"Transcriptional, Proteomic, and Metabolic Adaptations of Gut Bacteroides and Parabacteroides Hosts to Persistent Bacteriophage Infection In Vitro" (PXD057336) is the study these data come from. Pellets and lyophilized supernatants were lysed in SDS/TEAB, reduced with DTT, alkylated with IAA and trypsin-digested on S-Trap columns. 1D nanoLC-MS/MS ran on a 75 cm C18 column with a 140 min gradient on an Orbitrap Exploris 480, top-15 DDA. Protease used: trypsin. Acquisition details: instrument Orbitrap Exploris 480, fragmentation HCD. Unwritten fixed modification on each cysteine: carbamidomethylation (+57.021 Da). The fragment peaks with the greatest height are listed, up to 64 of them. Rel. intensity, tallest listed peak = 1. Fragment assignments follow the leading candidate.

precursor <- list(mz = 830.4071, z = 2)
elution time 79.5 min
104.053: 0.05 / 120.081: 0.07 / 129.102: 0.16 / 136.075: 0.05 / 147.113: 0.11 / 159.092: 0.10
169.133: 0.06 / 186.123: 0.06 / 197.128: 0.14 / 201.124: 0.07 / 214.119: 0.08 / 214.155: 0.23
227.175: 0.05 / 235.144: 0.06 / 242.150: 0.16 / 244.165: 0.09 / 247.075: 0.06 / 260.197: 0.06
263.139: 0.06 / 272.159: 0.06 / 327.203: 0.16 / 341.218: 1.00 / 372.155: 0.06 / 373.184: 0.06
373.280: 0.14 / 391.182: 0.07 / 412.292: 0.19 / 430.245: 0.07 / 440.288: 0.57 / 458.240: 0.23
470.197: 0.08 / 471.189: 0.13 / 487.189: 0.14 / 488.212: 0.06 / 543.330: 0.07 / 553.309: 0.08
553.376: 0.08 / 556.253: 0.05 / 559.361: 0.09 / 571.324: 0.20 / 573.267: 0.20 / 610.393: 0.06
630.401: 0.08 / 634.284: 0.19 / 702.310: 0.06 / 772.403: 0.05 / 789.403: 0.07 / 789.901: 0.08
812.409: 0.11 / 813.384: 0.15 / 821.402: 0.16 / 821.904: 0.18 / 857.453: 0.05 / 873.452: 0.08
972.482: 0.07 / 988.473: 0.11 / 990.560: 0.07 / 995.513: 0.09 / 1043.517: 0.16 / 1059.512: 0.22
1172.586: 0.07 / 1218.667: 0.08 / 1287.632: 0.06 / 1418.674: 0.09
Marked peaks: y1 147.113, y2 244.165, y3 341.218, y7 772.403, y8 873.452, y9 988.473, y10 1059.512, y11 1172.586, y12 1287.632, y13 1418.674, b2 242.150, b3 373.184, b4 488.212, y1-H2O 129.102, y10-CH4SO 995.513, b4-NH3 471.189, a2 214.155, precursor-H2O++ 821.402, precursor-NH3++ 821.904, immonium M 104.053
Plausible peptides:
#1 QLMDIADTGNIM(ox)PPK (0.99)
Calculated mass: 1658.8008 Da
Precursor neutral mass: 1658.800 Da
Stretches of unproven order: Q1-L2, G9-M12